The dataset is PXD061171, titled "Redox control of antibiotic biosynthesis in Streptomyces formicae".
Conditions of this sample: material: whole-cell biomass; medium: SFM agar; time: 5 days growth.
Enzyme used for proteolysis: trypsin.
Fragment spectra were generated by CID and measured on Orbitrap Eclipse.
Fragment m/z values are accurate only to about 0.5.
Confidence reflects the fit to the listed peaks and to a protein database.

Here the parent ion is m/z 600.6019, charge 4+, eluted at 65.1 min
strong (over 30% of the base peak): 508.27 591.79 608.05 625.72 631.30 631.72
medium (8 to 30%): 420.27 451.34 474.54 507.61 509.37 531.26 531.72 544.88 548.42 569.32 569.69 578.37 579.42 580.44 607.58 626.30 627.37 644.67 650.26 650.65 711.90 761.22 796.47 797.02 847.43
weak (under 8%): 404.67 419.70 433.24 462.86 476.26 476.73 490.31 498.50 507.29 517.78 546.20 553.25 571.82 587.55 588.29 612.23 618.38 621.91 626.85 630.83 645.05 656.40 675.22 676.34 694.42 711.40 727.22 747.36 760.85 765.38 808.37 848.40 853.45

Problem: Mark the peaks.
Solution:
  451.34 y1
  508.27 y2
  579.42 y3
  694.42 y4
  808.37 y5
  656.40 y10^2
  544.88 b4^2
  711.90 b7^2
  761.22 b8^2
  796.47 b9^2
  608.05 b11^3
  631.72 b12^3
  650.65 b13^3
  509.37 y2+i
  580.44 y3+i

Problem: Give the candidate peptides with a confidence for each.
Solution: {"(tmtpro)-K(tmtpro)HTIFGEVANDAGK(tmtpro)": 0.99}

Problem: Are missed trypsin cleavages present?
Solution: 1 missed, following K1.

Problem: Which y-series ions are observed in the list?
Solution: y1, y2, y3, y4, y5 and y10.

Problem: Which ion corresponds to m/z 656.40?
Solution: The m/z 656.40 peak is y10^2, meaning the last 10 residues (FGEVANDAGK), charge 2+.

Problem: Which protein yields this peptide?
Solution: Peptidyl-prolyl cis-trans isomerase (KY5_4089, A0A291QC88), residues 130 to 143.